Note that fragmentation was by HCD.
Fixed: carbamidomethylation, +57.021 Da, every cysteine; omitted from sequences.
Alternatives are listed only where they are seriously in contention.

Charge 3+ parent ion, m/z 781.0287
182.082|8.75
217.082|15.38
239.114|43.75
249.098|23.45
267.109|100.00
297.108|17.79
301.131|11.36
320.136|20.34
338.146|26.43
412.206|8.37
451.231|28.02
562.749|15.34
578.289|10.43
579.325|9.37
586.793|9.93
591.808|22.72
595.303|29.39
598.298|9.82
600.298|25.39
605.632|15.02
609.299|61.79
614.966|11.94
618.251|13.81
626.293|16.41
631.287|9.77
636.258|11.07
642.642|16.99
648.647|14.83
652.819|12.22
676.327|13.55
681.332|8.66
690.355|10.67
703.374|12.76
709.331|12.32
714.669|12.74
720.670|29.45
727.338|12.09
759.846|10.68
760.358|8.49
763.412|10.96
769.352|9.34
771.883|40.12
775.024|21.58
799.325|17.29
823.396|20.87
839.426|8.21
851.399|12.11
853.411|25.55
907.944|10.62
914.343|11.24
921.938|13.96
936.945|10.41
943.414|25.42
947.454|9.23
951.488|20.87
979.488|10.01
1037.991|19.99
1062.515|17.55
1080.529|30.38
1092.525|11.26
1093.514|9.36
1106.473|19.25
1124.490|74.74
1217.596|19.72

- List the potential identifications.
  HEALKEN[Deamidated]GVTHPIDYHTTDY
Reliability: firm

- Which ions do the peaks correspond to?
  - y1, 182.08
- internal TD, 217.08
- a2, 239.11
- b2-H2O, 249.10
- b2, 267.11
- y2, 297.11
- internal YH, 301.13
- b3-H2O, 320.14
- b3, 338.15
- b7++, 412.21
- b4, 451.23
- y9++, 562.75
- b5, 579.33
- b11-H2O++, 600.30
- b11++, 609.30
- y5-H2O, 618.25
- internal PIDYH, 626.29
- y5, 636.26
- b6-H2O, 690.36
- internal PIDYHT, 727.34
- y13++, 759.85
- b14++, 771.88
- p-H2O+++, 775.02
- y6, 799.33
- b7, 823.40
- b15++, 853.41
- y7, 914.34
- b16++, 921.94
- a9, 951.49
- b9, 979.49
- y18++, 1037.99
- b10-H2O, 1062.52
- b10, 1080.53
- y19-H2O++, 1093.51
- y9-H2O, 1106.47
- y9, 1124.49
- b11, 1217.60

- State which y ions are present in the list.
  y1, y2, y5, y6, y7, y9, y13 and y18.

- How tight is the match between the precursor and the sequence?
  By calculation the m/z is 781.0292, which means an error of -0.7 ppm.

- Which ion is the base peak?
  The peak at m/z 267.109 is assigned to b2, which represents the first 2 residues (HE), charge 1+.

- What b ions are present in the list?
  b2, b3, b4, b5, b7, b9, b10, b11, b14, b15 and b16.